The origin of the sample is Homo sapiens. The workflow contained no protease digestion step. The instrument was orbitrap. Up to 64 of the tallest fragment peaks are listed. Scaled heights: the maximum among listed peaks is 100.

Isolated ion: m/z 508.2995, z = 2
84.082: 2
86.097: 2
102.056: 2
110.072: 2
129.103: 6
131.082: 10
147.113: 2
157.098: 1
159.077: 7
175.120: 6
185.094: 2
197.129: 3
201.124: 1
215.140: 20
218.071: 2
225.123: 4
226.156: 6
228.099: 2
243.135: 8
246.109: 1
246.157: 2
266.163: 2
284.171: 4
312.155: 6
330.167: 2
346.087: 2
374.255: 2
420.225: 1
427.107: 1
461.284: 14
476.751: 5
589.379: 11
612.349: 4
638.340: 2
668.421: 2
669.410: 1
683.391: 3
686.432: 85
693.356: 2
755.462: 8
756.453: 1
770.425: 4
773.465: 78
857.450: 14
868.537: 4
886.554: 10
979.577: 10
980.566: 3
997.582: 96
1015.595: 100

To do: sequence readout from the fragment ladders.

The precursor ion (m/z 508.2995, charge 2+) has a neutral mass of 1014.584 Da.

From the C-terminus, the y series, with water plus one proton (19.018) as its origin:
y1 175.120: +156.102 = R
y2 246.157: +71.037 = A
y3 374.255: +128.098 = K
y4 461.284: +87.029 = S
y5 589.379: +128.095 = K
y6 686.432: +97.053 = P
y7 773.465: +87.033 = S
y8 886.554: +113.089 = L/I
How far from the last y ion to MH+? 129.04 = E

b series, N-terminal end first, starting from the mass of a proton (1.007):
b2 243.135: +242.128 = a gap consistent with E + L/I, or K + N
b3 330.167: +87.032 = S

Matched peptide: ELSPKSKAR. Calculated mass: 1014.582 Da. Caveat: nothing in these steps tells L from I.

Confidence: 0.99
Ion assignments: 84.082 [imm(K-17)]; 86.097 [imm(L/I)]; 102.056 [a1]; 157.098 [internal SP-28]; 175.120 [y1]; 185.094 [internal SP]; 201.124 [internal LS]; 215.140 [a2]; 225.123 [b2-18]; 226.156 [internal PK]; 243.135 [b2]; 246.157 [y2]; 312.155 [b3-18]; 330.167 [b3]; 374.255 [y3]; 461.284 [y4]; 589.379 [y5]; 668.421 [y6-18]; 669.410 [y6-17]; 686.432 [y6]; 773.465 [y7]; 868.537 [y8-18]; 886.554 [y8]; 1015.595 [p]